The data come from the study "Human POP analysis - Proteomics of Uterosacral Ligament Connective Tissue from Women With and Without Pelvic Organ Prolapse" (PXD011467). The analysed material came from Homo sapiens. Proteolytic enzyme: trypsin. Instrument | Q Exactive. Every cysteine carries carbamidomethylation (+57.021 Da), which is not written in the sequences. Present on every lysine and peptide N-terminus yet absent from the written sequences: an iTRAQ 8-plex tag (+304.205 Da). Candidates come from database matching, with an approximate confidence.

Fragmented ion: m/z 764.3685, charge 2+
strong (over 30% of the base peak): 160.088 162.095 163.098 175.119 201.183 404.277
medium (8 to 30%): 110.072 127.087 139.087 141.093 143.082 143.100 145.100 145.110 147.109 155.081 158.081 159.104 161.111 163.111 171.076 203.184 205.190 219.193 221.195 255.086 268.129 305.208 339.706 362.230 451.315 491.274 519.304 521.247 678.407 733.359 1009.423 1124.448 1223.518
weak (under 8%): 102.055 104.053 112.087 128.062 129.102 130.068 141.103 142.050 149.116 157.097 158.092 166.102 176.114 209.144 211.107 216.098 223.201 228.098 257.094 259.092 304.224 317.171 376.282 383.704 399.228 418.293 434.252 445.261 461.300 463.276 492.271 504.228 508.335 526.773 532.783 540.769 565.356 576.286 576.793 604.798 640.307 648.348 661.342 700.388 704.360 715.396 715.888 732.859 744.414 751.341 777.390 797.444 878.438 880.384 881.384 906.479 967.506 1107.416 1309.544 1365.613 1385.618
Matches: {"VDEETENTMR": "firm"}
PTMs: only the fixed ones
Chemical formula: C54[13C]7H102N17[15N]O25S
Precursor error: +2.3 ppm
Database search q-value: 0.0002
Protein: Collagen alpha-1(XII) chain (COL12A1, Q99715)
Residues: 1004-1013
Order not fixed by the main ion series: N7-M9
Fragment ions: {"immonium E": 102.06, "immonium M": 104.05, "immonium R-NH3": 112.09, "y1-NH3": 158.09, "y1": 175.12, "a1": 376.28, "b1": 404.28, "y4-NH3": 504.23, "b2": 519.30, "y4": 521.25, "b3": 648.35, "y6": 751.34, "b4": 777.39, "b5": 878.44, "y7": 880.38, "y8": 1009.42, "y9-NH3": 1107.42, "y9": 1124.45}